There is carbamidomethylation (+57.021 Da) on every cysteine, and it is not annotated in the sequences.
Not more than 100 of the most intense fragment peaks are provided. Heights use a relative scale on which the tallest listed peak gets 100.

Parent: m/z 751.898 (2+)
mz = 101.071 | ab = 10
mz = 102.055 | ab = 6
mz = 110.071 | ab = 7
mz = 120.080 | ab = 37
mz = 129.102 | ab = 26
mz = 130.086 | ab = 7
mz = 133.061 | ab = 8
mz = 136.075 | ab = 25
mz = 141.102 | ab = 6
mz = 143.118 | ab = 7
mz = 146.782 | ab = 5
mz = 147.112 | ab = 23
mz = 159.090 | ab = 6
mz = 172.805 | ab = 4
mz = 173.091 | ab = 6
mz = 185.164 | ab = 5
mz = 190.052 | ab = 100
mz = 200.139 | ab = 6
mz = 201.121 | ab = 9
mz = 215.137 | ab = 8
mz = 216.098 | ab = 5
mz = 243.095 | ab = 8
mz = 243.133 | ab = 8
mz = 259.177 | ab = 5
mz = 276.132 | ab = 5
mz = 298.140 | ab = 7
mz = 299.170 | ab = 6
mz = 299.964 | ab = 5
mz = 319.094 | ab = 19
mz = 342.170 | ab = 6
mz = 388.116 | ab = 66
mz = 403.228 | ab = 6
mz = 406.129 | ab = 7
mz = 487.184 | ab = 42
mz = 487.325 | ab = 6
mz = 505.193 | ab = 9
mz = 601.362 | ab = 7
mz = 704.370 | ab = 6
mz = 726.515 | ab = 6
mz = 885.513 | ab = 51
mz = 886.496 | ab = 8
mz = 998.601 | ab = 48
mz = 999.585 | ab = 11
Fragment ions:
- Q immonium, 101.071
- E immonium, 102.055
- y1-H2O+, 129.102
- y1-NH3+, 130.086
- y1+, 147.112
- b1+, 190.052
- internal IGQ, 299.170
- b2+, 319.094
- b3-H2O+, 388.116
- b3+, 406.129
- b4-H2O+, 487.184
- y4+, 487.325
- b4+, 505.193
- y5+, 601.362
- y8+, 885.513
- y9+, 998.601
Leading candidate: (ac)-M(ox)ESVIGQVNQVIK
Confidence: 99%
PTMs: acetylation on the N-terminus and oxidation on M1; Formula: C64H111N17O22S; Monoisotopic mass: 1501.7810 Da; Intensity explained: 66%; Backbone bonds with an ion: 8 of 12; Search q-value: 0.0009; Protein match: Mannose-P-dolichol utilization defect 1 protein homolog (mpdu1, B0G0Z6); Taxon: Dictyostelium discoideum; Precursor neutral mass: 1501.781 Da

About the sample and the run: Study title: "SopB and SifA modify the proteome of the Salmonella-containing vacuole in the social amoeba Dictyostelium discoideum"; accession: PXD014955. Organisms in this study: Dictyostelium discoideum and Salmonella enterica subsp. enterica serovar Typhimurium str. 14028S. The sample: fraction: gel slice 2. The digesting enzyme was trypsin. Acquired on Q Exactive with HCD.